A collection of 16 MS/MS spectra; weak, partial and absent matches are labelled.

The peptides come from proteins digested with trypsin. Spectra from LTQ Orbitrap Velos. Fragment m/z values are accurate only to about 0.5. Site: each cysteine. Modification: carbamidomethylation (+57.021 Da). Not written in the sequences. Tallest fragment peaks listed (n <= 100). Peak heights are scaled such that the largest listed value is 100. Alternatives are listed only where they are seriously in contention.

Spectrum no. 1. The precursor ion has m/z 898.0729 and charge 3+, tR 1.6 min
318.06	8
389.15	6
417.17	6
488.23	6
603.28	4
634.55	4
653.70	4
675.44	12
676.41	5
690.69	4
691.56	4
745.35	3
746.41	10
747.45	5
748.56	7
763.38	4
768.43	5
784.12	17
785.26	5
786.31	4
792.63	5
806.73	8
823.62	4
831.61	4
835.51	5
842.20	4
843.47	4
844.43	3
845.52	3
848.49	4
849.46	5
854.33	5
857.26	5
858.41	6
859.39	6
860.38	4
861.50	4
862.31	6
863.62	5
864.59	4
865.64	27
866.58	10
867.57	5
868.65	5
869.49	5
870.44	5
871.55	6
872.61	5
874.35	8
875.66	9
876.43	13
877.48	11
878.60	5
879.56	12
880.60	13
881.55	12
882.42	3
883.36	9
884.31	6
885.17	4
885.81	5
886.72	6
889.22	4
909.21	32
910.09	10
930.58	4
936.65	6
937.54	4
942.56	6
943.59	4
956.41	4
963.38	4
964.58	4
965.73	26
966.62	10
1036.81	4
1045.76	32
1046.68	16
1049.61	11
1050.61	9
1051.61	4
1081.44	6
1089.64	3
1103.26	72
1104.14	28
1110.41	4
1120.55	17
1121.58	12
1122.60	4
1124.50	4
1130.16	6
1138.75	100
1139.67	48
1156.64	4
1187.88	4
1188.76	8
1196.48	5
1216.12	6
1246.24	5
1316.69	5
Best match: SDDVADCLSYADIADTVINHVEGGR
Assignment confidence: 99%
Explained peaks: 1138.75 -> y21^2+; 1103.26 -> y20^2+; 1045.76 -> y19^2+; 909.21 -> y17^2+; 865.64 -> y16^2+; 965.73 -> y18^2+; 784.12 -> y15^2+; 876.43 -> b8; 318.06 -> b3; 488.23 -> b5; 1081.44 -> y10; 417.17 -> b4; 768.43 -> y7; 1196.48 -> y11; 963.38 -> b9; 603.28 -> b6; 763.38 -> b7

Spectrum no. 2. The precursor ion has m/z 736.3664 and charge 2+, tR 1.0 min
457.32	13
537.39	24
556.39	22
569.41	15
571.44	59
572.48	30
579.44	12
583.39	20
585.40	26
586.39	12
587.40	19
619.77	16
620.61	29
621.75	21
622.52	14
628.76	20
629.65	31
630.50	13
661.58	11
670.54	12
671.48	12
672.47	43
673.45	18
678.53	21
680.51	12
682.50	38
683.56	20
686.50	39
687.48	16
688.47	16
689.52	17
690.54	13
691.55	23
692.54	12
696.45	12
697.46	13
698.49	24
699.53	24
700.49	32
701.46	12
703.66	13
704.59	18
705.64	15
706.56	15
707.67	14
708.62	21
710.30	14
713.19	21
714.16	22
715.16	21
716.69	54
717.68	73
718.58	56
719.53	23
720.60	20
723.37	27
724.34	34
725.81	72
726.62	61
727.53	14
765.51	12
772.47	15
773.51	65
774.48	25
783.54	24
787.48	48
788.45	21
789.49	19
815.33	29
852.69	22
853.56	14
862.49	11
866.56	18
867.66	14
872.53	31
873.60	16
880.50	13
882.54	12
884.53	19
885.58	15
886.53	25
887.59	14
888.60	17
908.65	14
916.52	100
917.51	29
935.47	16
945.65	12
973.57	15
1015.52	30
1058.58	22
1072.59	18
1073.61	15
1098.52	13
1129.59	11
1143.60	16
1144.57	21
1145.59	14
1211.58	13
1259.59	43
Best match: VLDEVTDYYLNK
Assignment confidence: 99%
Explained peaks: 916.52 -> y7; 1259.59 -> y10; 682.50 -> y5-18; 700.49 -> y5; 1015.52 -> y8; 815.33 -> y6; 537.39 -> y4; 556.39 -> b5; 1144.57 -> y9; 683.56 -> y5-18 isotope; 935.47 -> b8; 772.47 -> b7; 1145.59 -> y9 isotope; 1098.52 -> b9; 1211.58 -> b10; 457.32 -> b4; 701.46 -> y5 isotope

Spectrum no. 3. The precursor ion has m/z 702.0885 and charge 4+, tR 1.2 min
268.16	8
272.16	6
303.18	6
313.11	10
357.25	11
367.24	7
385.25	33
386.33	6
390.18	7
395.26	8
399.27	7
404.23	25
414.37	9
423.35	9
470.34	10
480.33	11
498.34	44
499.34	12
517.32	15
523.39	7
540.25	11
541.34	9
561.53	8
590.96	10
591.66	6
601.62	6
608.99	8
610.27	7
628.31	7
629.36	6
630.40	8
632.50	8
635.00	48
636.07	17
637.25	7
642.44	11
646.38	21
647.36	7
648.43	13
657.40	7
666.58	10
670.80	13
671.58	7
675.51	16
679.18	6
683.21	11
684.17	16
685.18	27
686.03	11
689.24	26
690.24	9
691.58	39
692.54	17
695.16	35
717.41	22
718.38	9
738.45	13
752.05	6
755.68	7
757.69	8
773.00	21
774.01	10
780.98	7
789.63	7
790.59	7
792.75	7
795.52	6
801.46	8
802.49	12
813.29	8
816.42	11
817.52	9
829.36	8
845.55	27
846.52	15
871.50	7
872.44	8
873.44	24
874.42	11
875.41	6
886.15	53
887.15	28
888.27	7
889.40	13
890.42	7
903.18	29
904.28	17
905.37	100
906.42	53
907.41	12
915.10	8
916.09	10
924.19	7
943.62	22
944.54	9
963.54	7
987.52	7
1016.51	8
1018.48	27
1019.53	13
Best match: ELAVQSANSTNSQSDLDSIQAEITQR
Assignment confidence: 99%
Explained peaks: 695.16 -> y12^2+; 903.18 -> y16^2+; 845.55 -> y7; 404.23 -> y3; 717.41 -> y6; 646.38 -> y5; 517.32 -> y4; 846.52 -> y7 isotope; 738.45 -> y13^2+; 802.49 -> y14^2+; 423.35 -> y7^2+; 718.38 -> y6 isotope; 813.29 -> b8; 395.26 -> b4-18; 647.36 -> y5 isotope; 303.18 -> y2

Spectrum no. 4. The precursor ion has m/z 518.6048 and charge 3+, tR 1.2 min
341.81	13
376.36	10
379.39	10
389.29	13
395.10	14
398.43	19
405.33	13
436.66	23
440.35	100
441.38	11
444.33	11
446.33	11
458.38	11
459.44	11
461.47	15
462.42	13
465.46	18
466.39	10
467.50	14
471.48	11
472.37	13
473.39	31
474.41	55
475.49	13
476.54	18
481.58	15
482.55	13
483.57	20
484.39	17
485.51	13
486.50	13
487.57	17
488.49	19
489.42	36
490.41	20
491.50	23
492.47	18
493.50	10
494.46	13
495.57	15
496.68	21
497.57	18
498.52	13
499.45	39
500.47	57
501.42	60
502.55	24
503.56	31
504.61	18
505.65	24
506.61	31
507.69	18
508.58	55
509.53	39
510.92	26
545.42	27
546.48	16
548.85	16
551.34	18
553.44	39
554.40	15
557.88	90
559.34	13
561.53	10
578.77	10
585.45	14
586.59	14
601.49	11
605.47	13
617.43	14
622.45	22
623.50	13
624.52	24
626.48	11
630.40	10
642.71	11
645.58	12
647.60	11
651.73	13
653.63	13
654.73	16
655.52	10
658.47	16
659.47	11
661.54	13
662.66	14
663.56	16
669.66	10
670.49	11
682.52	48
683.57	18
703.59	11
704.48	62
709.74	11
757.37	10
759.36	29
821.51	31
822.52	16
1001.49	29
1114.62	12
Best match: NTDIADELELPPVK
Assignment confidence: 99%
Explained peaks: 440.35 -> y4; 557.88 -> b10^2+; 704.48 -> b13^2+; 501.42 -> b9^2+; 682.52 -> y6; 553.44 -> y5; 1001.49 -> b9; 759.36 -> b7; 398.43 -> y7^2+; 683.57 -> y6 isotope; 554.40 -> y5 isotope; 1114.62 -> b10; 441.38 -> y4 isotope; 444.33 -> b4; 630.40 -> b6

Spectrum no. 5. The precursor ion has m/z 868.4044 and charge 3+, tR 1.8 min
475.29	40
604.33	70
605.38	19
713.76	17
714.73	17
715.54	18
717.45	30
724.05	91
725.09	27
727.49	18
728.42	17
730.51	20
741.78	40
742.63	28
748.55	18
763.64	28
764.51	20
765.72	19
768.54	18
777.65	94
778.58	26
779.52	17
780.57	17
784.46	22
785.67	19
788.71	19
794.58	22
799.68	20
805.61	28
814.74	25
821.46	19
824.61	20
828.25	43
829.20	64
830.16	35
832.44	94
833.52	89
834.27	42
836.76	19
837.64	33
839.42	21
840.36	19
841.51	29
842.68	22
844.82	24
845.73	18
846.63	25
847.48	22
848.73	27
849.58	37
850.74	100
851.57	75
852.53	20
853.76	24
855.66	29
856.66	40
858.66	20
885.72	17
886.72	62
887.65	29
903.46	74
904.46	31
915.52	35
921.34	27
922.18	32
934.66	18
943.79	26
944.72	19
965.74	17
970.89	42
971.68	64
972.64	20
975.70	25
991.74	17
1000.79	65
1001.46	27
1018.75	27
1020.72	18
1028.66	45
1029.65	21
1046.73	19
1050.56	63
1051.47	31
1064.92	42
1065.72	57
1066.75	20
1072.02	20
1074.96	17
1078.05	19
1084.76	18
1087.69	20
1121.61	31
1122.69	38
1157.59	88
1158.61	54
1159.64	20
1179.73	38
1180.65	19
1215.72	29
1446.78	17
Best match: HLAEFWMLEPEVAFADLEDNAR
Assignment confidence: 99%
Explained peaks: 832.44 -> y7; 777.65 -> b13^2+; 724.05 -> y13^2+; 1157.59 -> b9; 903.46 -> y8; 604.33 -> y5; 1000.79 -> b17^2+; 1050.56 -> y9; 886.72 -> b15^2+; 1158.61 -> b9 isotope; 1028.66 -> b8; 1064.92 -> b18^2+; 741.78 -> b12^2+; 475.29 -> y4; 1179.73 -> b20^2+; 1122.69 -> b19^2+; 915.52 -> b7; 1121.61 -> y10; 1051.47 -> y9 isotope; 904.46 -> y8 isotope; 717.45 -> y6; 784.46 -> b6; 1029.65 -> b8 isotope; 788.71 -> y14^2+; 605.38 -> y5 isotope; 768.54 -> b13-18^2+; 1446.78 -> y13

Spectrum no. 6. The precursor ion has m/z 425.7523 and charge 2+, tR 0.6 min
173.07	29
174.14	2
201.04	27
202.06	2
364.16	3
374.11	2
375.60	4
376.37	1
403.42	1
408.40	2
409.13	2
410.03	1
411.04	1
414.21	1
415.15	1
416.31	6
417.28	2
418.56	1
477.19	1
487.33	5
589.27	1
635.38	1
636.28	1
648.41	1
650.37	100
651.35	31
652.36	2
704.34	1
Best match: TVYLQVK
Assignment confidence: 99%
Explained peaks: 650.37 -> y5; 651.35 -> y5 isotope; 173.07 -> a2; 201.04 -> b2; 487.33 -> y4; 364.16 -> b3; 374.11 -> y3

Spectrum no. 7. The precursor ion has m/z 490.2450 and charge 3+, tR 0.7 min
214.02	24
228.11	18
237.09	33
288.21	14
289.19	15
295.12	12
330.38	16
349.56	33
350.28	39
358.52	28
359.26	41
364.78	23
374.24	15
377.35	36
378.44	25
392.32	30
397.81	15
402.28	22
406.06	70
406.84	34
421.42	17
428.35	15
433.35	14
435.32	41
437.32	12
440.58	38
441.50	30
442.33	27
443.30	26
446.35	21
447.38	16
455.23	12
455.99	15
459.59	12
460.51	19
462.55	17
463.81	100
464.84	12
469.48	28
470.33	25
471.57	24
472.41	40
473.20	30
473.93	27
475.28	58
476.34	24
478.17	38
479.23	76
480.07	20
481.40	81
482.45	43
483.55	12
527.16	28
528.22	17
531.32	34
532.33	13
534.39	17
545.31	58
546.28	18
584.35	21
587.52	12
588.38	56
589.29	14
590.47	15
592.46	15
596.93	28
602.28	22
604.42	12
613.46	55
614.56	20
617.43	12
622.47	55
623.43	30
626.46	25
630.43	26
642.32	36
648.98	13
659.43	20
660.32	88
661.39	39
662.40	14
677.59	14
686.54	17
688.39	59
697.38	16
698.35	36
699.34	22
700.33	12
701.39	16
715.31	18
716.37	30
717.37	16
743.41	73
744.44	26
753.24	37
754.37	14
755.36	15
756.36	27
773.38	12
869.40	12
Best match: YLYSPEGQEIAAK
Assignment confidence: 99%
Explained peaks: 406.06 -> b7^2+; 753.24 -> b6; 377.35 -> b6^2+; 531.32 -> y5; 716.37 -> y7; 527.16 -> b4; 596.93 -> y11^2+; 626.46 -> b11^2+; 402.28 -> y4; 659.43 -> y6; 534.39 -> b9^2+; 330.38 -> y6^2+; 717.37 -> y7 isotope; 289.19 -> y3; 754.37 -> b6 isotope; 532.33 -> y5 isotope

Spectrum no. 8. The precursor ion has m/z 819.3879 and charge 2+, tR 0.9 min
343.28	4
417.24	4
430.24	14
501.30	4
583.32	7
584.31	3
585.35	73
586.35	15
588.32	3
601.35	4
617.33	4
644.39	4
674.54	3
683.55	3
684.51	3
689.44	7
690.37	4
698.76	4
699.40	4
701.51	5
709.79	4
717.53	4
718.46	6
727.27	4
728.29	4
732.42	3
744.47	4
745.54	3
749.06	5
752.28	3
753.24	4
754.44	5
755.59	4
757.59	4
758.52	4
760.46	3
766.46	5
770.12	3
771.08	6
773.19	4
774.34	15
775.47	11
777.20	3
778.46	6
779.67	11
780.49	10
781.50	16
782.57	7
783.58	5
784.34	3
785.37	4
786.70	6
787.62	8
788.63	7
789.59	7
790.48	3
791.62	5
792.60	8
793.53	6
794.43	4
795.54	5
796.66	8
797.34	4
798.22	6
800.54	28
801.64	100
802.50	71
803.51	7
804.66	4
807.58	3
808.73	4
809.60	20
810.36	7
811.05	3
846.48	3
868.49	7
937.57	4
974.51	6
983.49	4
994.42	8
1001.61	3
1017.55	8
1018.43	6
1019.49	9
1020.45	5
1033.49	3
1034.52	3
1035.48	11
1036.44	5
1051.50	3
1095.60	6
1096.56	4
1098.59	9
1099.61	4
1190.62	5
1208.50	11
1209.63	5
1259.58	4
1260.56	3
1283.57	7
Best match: GAIIGMTGYGESAPADK
Assignment confidence: 99%
Explained peaks: 774.34 -> y8; 430.24 -> y4; 1208.50 -> b13; 994.42 -> y10; 1283.57 -> y13; 1190.62 -> b13-18; 501.30 -> y5; 644.39 -> b7; 588.32 -> y6; 846.48 -> b9-18

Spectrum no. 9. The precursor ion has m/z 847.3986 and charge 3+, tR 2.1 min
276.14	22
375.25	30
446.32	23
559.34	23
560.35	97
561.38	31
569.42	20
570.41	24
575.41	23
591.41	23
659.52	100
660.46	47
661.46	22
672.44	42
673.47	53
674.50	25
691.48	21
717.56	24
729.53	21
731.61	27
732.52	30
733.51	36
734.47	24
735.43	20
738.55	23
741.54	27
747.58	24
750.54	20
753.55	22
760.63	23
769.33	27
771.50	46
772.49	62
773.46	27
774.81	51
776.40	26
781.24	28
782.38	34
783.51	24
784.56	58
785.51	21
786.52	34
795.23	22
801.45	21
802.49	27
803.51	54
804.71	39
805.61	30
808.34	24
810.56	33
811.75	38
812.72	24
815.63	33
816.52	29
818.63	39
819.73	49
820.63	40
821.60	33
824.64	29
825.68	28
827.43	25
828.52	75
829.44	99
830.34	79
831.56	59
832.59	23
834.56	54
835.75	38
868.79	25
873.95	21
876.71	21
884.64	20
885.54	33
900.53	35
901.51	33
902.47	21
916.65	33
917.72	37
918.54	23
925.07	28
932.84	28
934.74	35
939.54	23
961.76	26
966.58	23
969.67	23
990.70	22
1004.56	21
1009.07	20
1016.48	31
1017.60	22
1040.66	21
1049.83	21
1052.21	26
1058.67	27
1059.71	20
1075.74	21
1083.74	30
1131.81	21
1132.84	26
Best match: VDMGSTLVESAGETM[+15.9949]DEIVNAVTR
Assignment confidence: 85%
Other possibilities: VDM[+15.9949]GSTLVESAGETMDEIVNAVTR, probability 15%
Explained peaks, assuming the first: 659.52 -> y6; 560.35 -> y5; 772.49 -> y7; 803.51 -> b8; 660.46 -> y6 isotope; 1016.48 -> y9; 561.38 -> y5 isotope; 1083.74 -> b21^2+; 375.25 -> y3; 773.46 -> y7 isotope; 591.41 -> b6; 446.32 -> y4; 276.14 -> y2; 1017.60 -> y9 isotope

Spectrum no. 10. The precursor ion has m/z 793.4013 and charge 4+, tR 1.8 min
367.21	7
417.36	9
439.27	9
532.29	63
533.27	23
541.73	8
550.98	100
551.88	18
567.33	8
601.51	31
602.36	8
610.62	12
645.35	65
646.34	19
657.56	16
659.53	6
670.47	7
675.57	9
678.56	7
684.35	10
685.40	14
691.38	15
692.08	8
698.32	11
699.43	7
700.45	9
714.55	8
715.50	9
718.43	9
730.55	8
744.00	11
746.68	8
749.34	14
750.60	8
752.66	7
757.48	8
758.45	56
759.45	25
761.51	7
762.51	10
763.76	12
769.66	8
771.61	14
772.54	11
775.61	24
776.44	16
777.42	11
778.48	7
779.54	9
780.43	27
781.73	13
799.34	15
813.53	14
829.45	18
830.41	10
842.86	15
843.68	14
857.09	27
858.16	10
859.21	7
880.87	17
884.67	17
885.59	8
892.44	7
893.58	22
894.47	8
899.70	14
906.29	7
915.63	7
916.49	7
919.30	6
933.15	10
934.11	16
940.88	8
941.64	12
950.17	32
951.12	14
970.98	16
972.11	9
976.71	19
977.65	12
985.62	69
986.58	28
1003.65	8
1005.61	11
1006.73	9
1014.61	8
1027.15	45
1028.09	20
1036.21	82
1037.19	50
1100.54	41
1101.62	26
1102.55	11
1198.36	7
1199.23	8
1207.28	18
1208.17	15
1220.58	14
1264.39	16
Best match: ELLTQMGQLYGHVADELATPSSAILDIER
Assignment confidence: 99%
Explained peaks: 550.98 -> y10^2+; 1036.21 -> b19^2+; 985.62 -> b18^2+; 645.35 -> y5; 532.29 -> y4; 758.45 -> y6; 1027.15 -> b19-18^2+; 1100.54 -> y10; 950.17 -> b17^2+; 601.51 -> y11^2+; 1101.62 -> y10 isotope; 759.45 -> y6 isotope; 533.27 -> y4 isotope; 893.58 -> b16^2+; 646.34 -> y5 isotope; 829.45 -> y7; 1207.28 -> b23^2+; 771.61 -> b14^2+; 698.32 -> b6-18; 762.51 -> b14-18^2+; 830.41 -> y7 isotope; 417.36 -> y3; 439.27 -> b4-18; 567.33 -> b5-18; 1003.65 -> y9; 1014.61 -> b9; 916.49 -> y8

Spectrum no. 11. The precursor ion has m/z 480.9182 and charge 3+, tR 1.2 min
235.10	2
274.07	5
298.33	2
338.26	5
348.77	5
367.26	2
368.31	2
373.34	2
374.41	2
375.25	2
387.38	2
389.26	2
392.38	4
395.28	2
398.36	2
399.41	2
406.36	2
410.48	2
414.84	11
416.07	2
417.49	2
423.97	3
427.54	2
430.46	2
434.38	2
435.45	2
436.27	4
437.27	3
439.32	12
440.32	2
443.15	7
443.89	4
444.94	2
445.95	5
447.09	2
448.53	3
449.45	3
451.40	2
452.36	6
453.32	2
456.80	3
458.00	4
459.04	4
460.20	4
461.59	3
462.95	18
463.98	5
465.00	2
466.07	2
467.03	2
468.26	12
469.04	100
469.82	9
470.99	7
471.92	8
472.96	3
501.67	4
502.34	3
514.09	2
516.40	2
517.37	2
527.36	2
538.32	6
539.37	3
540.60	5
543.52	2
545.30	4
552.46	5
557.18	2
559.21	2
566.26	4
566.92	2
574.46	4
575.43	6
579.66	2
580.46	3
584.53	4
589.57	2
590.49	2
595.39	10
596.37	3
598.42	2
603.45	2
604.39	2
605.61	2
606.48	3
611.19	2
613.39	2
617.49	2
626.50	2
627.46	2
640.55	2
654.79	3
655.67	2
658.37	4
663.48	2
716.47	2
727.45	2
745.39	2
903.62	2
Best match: SWTGILSTGVTYR
Assignment confidence: 90%
Explained peaks: 439.32 -> y3; 414.84 -> b8-18^2+; 595.39 -> y5; 538.32 -> y4; 274.07 -> b2; 338.26 -> y2; 658.37 -> b6; 545.30 -> b5; 596.37 -> y5 isotope; 539.37 -> y4 isotope; 440.32 -> y3 isotope

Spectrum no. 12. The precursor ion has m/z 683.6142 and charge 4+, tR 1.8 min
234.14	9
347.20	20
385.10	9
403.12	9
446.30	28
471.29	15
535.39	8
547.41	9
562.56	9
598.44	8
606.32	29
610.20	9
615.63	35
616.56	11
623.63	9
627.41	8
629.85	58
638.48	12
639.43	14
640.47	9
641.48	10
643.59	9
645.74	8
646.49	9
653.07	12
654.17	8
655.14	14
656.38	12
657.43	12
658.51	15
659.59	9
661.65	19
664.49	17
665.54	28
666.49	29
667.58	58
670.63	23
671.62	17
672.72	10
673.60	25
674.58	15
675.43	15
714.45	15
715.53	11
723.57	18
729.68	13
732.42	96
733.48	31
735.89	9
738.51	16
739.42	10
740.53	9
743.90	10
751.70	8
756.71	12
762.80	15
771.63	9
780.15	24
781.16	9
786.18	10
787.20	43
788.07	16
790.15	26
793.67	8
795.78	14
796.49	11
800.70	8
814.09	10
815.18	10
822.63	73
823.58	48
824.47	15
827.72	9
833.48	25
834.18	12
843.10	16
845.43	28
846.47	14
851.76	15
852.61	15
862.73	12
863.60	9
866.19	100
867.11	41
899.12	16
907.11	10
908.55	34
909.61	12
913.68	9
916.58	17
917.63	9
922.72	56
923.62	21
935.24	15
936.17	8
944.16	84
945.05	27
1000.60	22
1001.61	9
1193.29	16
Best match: NPFHPFVTFDTAALSGLALGQTVLSK
Assignment confidence: 99%
Explained peaks: 732.42 -> y7; 944.16 -> b18^2+; 908.55 -> b17^2+; 733.48 -> y7 isotope; 446.30 -> y4; 845.43 -> y8; 780.15 -> b14^2+; 1000.60 -> b19^2+; 347.20 -> y3; 723.57 -> b13^2+; 916.58 -> y9; 1193.29 -> b23^2+; 675.43 -> y6; 846.47 -> y8 isotope; 917.63 -> y9 isotope; 547.41 -> y5; 234.14 -> y2

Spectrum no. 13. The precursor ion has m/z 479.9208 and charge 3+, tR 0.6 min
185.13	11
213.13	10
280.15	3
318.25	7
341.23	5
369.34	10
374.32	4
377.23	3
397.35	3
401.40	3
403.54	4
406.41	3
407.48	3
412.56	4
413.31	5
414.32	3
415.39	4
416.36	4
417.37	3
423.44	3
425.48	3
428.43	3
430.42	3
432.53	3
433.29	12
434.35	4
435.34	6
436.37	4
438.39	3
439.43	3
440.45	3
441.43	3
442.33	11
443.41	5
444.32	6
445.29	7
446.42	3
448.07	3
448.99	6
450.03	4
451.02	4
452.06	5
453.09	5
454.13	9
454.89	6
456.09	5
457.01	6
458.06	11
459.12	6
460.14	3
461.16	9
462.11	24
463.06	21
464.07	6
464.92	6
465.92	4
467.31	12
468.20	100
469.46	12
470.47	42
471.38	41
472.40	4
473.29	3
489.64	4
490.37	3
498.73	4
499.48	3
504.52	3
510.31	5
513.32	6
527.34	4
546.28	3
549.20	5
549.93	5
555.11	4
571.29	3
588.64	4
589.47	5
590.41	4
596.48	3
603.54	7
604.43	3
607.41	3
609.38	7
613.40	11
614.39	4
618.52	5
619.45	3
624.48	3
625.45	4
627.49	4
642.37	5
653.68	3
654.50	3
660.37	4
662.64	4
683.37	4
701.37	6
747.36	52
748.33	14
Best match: SPVEPVQSTATPPK
Assignment confidence: 90%
Explained peaks: 442.33 -> y4; 185.13 -> b2; 369.34 -> b7^2+; 609.38 -> b6; 701.37 -> y7; 341.23 -> y3; 510.31 -> b5

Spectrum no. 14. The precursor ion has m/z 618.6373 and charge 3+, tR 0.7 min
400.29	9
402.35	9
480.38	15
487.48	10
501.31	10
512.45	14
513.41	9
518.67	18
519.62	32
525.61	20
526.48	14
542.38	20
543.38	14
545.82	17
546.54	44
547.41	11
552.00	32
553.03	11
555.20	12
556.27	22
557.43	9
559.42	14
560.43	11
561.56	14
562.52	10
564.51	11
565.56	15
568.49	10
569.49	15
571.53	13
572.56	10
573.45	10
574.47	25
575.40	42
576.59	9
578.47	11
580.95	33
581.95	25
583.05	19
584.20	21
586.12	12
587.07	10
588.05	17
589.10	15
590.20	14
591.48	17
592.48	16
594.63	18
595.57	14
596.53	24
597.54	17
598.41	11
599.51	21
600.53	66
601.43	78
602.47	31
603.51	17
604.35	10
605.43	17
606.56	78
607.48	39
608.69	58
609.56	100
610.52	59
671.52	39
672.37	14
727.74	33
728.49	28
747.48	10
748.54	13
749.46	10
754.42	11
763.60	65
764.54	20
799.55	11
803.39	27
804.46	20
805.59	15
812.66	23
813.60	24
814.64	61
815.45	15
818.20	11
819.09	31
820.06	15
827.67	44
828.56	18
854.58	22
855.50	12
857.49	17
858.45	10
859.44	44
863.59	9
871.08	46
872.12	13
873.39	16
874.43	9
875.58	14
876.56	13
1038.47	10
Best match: LSQAISHASGVGEHFADK
Assignment confidence: 99%
Explained peaks: 600.53 -> b6; 763.60 -> y15^2+; 871.08 -> y17^2+; 827.67 -> y16^2+; 671.52 -> y13^2+; 580.95 -> y17^3+; 727.74 -> y14^2+; 552.00 -> y16^3+; 803.39 -> y7; 854.58 -> b17^2+; 480.38 -> y4 or y9^2+; 559.42 -> y11^2+; 400.29 -> b4

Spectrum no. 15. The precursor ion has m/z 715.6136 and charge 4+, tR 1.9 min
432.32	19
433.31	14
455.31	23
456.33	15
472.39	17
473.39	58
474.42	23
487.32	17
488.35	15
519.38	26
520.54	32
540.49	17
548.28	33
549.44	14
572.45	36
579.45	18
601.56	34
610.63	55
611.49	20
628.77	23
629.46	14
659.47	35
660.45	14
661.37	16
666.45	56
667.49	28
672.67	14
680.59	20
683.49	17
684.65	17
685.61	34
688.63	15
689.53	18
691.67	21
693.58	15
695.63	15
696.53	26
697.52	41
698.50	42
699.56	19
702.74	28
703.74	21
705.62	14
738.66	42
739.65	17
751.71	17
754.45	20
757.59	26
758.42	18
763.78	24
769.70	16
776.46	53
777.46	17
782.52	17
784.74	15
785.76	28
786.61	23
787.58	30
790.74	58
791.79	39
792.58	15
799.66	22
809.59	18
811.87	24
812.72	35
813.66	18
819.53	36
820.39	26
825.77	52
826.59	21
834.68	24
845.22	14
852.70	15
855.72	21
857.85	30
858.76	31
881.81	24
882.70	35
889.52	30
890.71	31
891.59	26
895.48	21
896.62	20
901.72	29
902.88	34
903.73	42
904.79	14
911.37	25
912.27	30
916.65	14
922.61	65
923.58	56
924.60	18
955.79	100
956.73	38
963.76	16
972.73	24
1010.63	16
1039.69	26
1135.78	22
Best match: GTNLTPEQALDRLEELYEQSVNALR
Assignment confidence: 99%
Explained peaks: 473.39 -> y4; 825.77 -> y21^3+ or b15-18^2+; 572.45 -> y5; 659.47 -> y6; 787.58 -> y7; 972.73 -> b17^2+; 834.68 -> b15^2+; 474.42 -> y4 isotope; 487.32 -> b5; 782.52 -> y13^2+; 916.65 -> y8; 660.45 -> y6 isotope; 705.62 -> b13^2+

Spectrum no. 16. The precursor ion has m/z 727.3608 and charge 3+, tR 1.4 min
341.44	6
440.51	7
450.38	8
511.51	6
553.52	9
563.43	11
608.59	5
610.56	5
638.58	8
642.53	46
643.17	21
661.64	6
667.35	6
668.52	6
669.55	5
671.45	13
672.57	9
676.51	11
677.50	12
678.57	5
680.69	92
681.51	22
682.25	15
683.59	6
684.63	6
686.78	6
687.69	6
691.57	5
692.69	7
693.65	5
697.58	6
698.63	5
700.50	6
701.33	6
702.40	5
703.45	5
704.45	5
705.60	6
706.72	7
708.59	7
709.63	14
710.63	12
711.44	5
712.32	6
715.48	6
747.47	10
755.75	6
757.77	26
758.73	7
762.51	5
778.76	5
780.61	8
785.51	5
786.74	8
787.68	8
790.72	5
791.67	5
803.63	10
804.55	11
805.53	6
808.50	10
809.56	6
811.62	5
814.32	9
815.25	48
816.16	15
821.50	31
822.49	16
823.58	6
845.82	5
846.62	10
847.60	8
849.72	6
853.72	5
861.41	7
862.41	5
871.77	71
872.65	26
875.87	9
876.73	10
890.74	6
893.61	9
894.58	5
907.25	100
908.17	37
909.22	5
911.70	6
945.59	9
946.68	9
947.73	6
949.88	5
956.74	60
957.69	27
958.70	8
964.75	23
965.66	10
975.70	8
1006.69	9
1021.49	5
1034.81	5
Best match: YTTEINVPQIGGVMQM[+15.9949]LGGR
Assignment confidence: 75%
Other possibilities: YTTEINVPQIGGVM[+15.9949]QMLGGR, probability 10%
Explained peaks, assuming the first: 907.25 -> y8; 680.69 -> y13^2+; 821.50 -> b7; 964.75 -> y9; 822.49 -> b7 isotope; 677.50 -> y6; 804.55 -> b7-17; 965.66 -> y9 isotope; 808.50 -> y7; 946.68 -> b17^2+ or y9-18; 805.53 -> b7-17 isotope; 809.56 -> y7 isotope; 678.57 -> y6 isotope